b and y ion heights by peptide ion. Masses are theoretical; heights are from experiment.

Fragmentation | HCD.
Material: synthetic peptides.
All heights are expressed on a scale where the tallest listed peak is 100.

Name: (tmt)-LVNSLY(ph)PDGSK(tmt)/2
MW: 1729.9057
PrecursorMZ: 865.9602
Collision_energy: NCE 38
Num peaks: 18
343.254 72 b1+
366.708 2 y5++
376.276 33 y1+
442.323 44 b2+
463.308 9 y2+
520.329 100 y3+
556.366 31 b3+
635.356 5 y4+
643.398 30 b4+
732.409 73 y5+
756.482 31 b5+
975.439 10 y6+
999.511 20 b6+
1088.523 4 y7+
1175.555 7 y8+
1211.591 11 b8+
1289.598 6 y9+
1388.666 4 y10+

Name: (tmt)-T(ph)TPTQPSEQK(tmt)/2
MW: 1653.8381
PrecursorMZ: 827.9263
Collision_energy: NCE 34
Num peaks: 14
376.276 22 y1+
411.184 43 b1+
504.334 21 y2+
512.232 12 b2+
572.314 9 y8++
633.377 8 y3+
720.409 5 y4+
817.462 100 y5+
838.391 11 b5+
945.520 9 y6+
1046.568 6 y7+
1143.621 69 y8+
1151.518 2 b8+
1244.668 25 y9+

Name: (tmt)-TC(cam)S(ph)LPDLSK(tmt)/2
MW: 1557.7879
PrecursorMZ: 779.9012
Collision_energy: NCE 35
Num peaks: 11
331.218 39 b1+
376.276 47 y1+
394.739 2 y5++
463.308 31 y2+
491.249 31 b2+
576.392 88 y3+
788.472 100 y5+
901.556 23 y6+
983.411 5 b6+
1068.554 2 y7+
1096.495 2 b7+

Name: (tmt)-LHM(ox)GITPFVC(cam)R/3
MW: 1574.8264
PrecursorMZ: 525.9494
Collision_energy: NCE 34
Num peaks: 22
175.119 10 y1+
240.660 22 b2++
314.178 44 b3++
335.150 5 y2+
339.673 36 y5++
342.689 98 b4++
343.254 13 b1+
390.197 7 y6++
399.231 12 b5++
434.218 12 y3+
449.755 6 b6++
480.313 44 b2+
498.281 2 b7++
581.286 20 y4+
627.349 3 b3+
678.339 100 y5+
684.370 9 b4+
779.387 33 y6+
797.454 3 b5+
892.471 3 y7+
898.502 2 b6+
949.492 8 y8+

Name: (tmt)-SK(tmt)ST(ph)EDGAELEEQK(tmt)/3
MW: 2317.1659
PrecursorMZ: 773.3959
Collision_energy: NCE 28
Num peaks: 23
317.202 5 b1+
337.734 9 b2++
376.276 36 y1+
381.250 10 b3++
471.757 9 b4++
504.334 34 y2+
536.278 16 b5++
593.792 100 b6++
622.302 10 b7++
633.377 47 y3+
657.821 25 b8++
722.342 58 b9++
762.419 54 y4+
778.884 28 b10++
843.405 30 b11++
875.504 31 y5+
907.927 15 b12++
971.956 8 b13++
1004.546 13 y6+
1075.583 6 y7+
1132.605 49 y8+
1247.632 11 y9+
1376.674 14 y10+